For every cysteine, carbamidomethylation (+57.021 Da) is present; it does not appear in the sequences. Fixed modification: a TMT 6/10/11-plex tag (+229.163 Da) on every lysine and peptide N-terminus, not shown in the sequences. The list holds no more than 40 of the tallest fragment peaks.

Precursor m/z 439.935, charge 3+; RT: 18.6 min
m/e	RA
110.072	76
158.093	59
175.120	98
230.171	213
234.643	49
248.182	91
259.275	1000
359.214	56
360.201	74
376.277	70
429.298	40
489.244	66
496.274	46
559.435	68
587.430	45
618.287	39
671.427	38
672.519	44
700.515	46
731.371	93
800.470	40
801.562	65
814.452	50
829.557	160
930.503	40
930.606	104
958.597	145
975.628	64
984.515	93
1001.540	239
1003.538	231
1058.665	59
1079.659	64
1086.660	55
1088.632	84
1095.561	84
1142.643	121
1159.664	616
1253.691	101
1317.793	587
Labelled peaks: 158.093 y_1-NH3 | 175.120 y_1 | 230.171 whole tag | 360.201 y_3 | 489.244 y_4 | 559.435 a_1 | 587.430 b_1 | 618.287 y_5 | 672.519 a_2 | 700.515 b_2 | 731.371 y_6 | 801.562 a_3 | 829.557 b_3 | 930.606 a_4 | 958.597 b_4 | 1058.665 a_5 | 1086.660 b_5 | 1317.793 parent
Possible identities:
1) KLEEQGR (0.99)
Mods: only the fixed ones
Molecular formula: C51[13C]8H102N14[15N]2O17
Intensity explained: 38%
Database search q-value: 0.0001
Protein: Surfactin synthase subunit 3 (srfAC, Q08787)
Species: Bacillus subtilis
Precursor neutral mass: 1316.783 Da
Residues the ladder does not order: none

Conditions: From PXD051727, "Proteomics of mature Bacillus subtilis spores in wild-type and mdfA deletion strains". Taxonomy: Bacillus subtilis PY79. Recorded for this sample: strain: PY79; material: mature spores; extract: high pH reversed-phase peptide fraction; fraction: 3. Digestion of the proteins employed trypsin. Measured on Orbitrap Fusion.